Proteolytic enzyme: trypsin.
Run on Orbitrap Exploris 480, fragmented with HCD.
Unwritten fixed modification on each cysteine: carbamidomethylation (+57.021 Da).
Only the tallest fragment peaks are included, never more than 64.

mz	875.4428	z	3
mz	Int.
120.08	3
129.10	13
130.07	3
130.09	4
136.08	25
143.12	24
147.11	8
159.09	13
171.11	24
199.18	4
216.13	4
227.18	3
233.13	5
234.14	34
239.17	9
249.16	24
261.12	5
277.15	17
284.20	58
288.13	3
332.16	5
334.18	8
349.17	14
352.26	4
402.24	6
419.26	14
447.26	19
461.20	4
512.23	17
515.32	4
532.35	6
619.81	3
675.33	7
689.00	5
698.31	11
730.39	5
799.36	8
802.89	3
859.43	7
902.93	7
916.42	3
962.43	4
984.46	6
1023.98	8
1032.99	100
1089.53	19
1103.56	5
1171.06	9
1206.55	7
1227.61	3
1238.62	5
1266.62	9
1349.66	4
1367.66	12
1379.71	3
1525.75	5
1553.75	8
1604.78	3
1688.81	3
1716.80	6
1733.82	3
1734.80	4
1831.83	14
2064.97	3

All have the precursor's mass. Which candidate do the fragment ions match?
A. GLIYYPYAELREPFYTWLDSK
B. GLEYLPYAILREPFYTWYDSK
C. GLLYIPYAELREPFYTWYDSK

Chosen: C (GLLYIPYAELREPFYTWYDSK). How many b and y ions does each candidate match? 9 for A, 13 for B and 21 for C.

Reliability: 99%
Identified fragments: y16++ 1032.99, b3 284.20, y2 234.14, immonium Y 136.08, int LY-CO 249.16, b2 171.11, a2 143.12, b4 447.26, y17++ 1089.53, int LY 277.15, y4 512.23, y3 349.17, a4 419.26, immonium W 159.09, y1-H2O 129.10, y5 698.31, y18++ 1171.06, y6 799.36, y1 147.11, y16-H2O++ 1023.98, y14++ 902.93, y9 1206.55, y15++ 984.46, y13-NH3 1716.80, int PY-CO 233.13, int PYA 332.16, int PY 261.12, int PYAELR 730.39, y7 962.43, y1-NH3 130.09, int PYAE 461.20, y2-H2O 216.13, int LL-CO 199.18, y12 1604.78, immonium F 120.08, y19++ 1227.61, y16 2064.97, y12++ 802.89, y13 1733.82, int TW 288.13, int LL 227.18